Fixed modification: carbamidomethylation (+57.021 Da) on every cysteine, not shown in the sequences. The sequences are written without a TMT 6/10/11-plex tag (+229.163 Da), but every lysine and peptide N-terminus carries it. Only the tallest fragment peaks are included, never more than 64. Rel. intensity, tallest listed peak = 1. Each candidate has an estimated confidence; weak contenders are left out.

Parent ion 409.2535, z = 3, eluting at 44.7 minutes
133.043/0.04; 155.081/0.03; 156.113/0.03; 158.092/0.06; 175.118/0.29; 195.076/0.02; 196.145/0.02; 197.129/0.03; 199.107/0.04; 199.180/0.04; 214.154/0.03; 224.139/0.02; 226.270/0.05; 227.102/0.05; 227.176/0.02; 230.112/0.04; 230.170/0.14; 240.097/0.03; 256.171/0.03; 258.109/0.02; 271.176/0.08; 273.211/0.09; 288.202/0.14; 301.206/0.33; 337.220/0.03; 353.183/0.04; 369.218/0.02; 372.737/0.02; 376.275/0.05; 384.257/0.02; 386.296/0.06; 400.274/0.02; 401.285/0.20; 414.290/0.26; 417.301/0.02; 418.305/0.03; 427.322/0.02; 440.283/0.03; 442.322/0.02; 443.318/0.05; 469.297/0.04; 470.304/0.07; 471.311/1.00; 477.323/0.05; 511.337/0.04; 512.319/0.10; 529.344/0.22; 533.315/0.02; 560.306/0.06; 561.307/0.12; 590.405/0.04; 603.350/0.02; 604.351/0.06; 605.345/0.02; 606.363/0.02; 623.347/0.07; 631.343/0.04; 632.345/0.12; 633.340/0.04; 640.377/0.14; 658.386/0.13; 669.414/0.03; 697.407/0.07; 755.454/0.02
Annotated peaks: [(175.118, "y1 +R"), (288.202, "y2 +L"), (401.285, "y3 +L"), (529.344, "y4 +Q"), (658.386, "y5 +E"), (301.206, "b1 +A"), (414.290, "b2 +L"), (471.311, "b3 +G"), (697.407, "b5 +PE"), (158.092, "y1-NH3"), (271.176, "y2-NH3"), (384.257, "y3-NH3"), (511.337, "y4-H2O"), (512.319, "y4-NH3"), (640.377, "y5-H2O"), (369.218, "y6-H2O^2"), (273.211, "a1"), (386.296, "a2"), (443.318, "a3"), (669.414, "a5"), (155.081, "internal GP"), (199.107, "internal PE-CO"), (199.180, "internal LL-CO"), (227.102, "internal PE"), (227.176, "internal LL"), (230.112, "internal EQ-CO"), (240.097, "internal EQ-H2O"), (258.109, "internal EQ"), (230.170, "tag ion")]
Candidates, best first: {"ALGPEQLLR": "very strong"}
Chemical formula: C52[13C]4H97N14[15N]O15; Monoisotopic mass: 1224.7393 Da; Precursor error: -0.5 ppm; Intensity explained: 74%; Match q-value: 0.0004; Protein match: Guanine nucleotide-binding protein-like 1 (GNL1, P36915); Position in protein: 284-292; Taxon: Homo sapiens; Residues whose order the peaks leave open: none

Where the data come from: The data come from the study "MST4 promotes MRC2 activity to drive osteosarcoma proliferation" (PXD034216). The sample is from Homo sapiens. Digested with trypsin. Acquisition details: instrument Orbitrap Fusion, fragmentation HCD.